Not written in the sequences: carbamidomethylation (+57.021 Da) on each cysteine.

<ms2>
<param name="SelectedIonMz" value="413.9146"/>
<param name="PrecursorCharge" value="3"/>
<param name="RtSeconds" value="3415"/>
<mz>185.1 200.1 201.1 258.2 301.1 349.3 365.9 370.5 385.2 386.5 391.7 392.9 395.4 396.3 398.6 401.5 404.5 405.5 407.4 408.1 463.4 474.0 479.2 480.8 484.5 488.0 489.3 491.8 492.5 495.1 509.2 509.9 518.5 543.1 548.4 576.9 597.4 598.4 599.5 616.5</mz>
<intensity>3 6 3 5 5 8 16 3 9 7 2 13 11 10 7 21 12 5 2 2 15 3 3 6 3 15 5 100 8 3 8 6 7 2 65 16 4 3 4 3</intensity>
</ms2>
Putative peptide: SGIGPVIHNPIK[+8.0142] - 0.99
Mods: a heavy SILAC label on K12
Calculated monoisotopic mass: 1238.7227 Da
Precursor mass error: -0.6 ppm
Bonds covered: 6 of 11
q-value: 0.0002
Protein: Uroporphyrinogen decarboxylase (hemE, A6QI15)
Organism: Staphylococcus aureus
Precursor neutral mass: 1238.722 Da
Order not shown by the fragments: P5-I7, N9-K12
Interpreted peaks: y9 2+ at 491.8, y10 2+ at 548.4, y11 2+ at 576.9, y8 2+ at 463.4, y11 3+ at 385.2, b3 at 258.2, y4 at 479.2, y5 at 616.5

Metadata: This one is from Staphylococcus aureus subsp. aureus str. Newman. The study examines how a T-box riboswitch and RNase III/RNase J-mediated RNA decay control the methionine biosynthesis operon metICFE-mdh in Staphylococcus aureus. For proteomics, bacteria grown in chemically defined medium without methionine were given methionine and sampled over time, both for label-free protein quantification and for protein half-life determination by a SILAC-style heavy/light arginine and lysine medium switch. The digestion used trypsin. Fragmentation: CID. MS2 resolution: low (0.5 m/z tolerance).